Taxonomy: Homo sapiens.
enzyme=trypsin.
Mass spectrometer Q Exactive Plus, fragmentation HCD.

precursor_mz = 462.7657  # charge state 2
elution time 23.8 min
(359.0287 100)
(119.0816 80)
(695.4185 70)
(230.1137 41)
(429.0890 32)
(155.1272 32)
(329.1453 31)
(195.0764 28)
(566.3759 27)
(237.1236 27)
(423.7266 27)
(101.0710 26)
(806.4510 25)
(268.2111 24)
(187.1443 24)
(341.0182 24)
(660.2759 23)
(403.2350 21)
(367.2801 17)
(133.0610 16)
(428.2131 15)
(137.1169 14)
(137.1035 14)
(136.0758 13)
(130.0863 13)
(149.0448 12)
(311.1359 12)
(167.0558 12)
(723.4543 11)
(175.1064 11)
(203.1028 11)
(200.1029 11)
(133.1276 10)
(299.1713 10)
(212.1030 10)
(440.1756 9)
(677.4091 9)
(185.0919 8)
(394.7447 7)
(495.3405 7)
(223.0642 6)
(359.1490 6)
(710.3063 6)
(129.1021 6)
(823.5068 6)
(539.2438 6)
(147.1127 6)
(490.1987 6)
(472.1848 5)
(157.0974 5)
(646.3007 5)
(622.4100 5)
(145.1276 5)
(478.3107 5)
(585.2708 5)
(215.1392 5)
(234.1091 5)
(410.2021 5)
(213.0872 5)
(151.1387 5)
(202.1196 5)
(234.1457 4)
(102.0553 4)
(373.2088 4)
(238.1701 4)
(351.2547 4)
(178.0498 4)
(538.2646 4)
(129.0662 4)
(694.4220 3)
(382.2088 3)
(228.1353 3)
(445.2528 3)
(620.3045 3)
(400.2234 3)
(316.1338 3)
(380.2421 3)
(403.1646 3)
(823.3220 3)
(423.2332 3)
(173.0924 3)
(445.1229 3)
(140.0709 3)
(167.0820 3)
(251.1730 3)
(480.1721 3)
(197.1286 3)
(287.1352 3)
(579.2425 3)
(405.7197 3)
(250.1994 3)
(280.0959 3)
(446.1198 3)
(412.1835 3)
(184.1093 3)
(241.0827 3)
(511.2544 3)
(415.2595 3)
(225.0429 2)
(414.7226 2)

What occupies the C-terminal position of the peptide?
Lysine, K.

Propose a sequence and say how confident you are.
TQEAQVLK[Label:13C(6)15N(2)]
Conf.: 0.99

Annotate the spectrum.
101.07 (imm(Q)) | 102.06 (imm(E)) | 137.12 (y1-18) | 155.13 (y1) | 202.12 (a2) | 212.10 (b2-18) | 213.09 (b2-17) | 230.11 (b2) | 250.20 (y2-18) | 268.21 (y2) | 299.17 (internal AQV) | 311.14 (internal QEA-18) | 329.15 (internal QEA) | 367.28 (y3) | 403.24 (y7-18(2+)) | 412.18 (b4-18) | 428.21 (internal EAQV) | 478.31 (y4-17) | 495.34 (y4) | 566.38 (y5) | 677.41 (y6-18) | 695.42 (y6) | 806.45 (y7-17)

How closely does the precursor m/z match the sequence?
A theoretical m/z of 462.7656 puts the error at +0.1 ppm.